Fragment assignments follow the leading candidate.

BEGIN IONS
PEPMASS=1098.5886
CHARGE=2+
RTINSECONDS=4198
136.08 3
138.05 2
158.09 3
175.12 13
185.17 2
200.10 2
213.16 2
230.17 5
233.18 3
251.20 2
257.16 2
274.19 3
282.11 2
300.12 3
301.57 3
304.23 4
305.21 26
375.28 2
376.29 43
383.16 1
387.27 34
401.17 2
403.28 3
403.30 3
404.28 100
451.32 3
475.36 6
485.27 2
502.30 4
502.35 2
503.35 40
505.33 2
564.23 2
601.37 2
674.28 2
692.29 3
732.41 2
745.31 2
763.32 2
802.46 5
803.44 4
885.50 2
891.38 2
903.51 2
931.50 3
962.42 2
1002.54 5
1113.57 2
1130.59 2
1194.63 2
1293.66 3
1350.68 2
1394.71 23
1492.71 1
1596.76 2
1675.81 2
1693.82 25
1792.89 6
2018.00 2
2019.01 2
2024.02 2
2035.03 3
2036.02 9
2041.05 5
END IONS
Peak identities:
| m/z | ion |
|---|---|
| 175.12 | y(1) +R |
| 274.19 | y(2) +V |
| 387.27 | y(3) +I |
| 502.30 | y(4) +D |
| 601.37 | y(5) +V |
| 732.41 | y(6) +M |
| 803.44 | y(7) +A |
| 931.50 | y(8) +Q |
| 1002.54 | y(9) +A |
| 1130.59 | y(10) +Q |
| 1293.66 | y(11) +Y |
| 1394.71 | y(12) +T |
| 1596.76 | y(14) +SD |
| 1693.82 | y(15) +P |
| 1792.89 | y(16) +V |
| 404.28 | b(1) +(+304.21)-V |
| 503.35 | b(2) +V |
| 802.46 | b(5) +PSD |
| 903.51 | b(6) +T |
| 1194.63 | b(8) +YQ |
| 158.09 | y(1)-17 |
| 257.16 | y(2)-17 |
| 485.27 | y(4)-17 |
| 1113.57 | y(10)-17 |
| 1492.71 | y(13)-17 |
| 1675.81 | y(15)-18 |
| 885.50 | b(6)-18 |
| 376.29 | a(1) |
| 475.36 | a(2) |
| 185.17 | IV-28 internal |
| 200.10 | QA internal |
| 213.16 | IV internal |
| 282.11 | PSD-18 internal |
| 300.12 | PSD internal |
| 401.17 | PSDT internal |
| 564.23 | PSDTY internal |
| 692.29 | PSDTYQ internal |
| 136.08 | Imm-Y |
| 305.21 | intact tag |
Peptide: (+304.21)-VVPSDTYQAQAMVDIVR (high)
Molecular formula: C90[13C]7H159N23[15N]2O30S | Monoisotopic mass: 2195.1581 Da | Precursor error: +2.1 ppm | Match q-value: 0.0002 | Protein: Metabotropic glutamate receptor 4 (Grm4, P31423) | Protein positions: 198-214 | Order not fixed by the main ion series: S4-D5

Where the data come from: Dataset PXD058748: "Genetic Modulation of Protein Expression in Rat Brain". The sample under study is from Rattus norvegicus. Conditions of this sample: material: whole brain. The peptides result from digestion with trypsin. Spectra were recorded on Orbitrap Fusion using HCD fragmentation.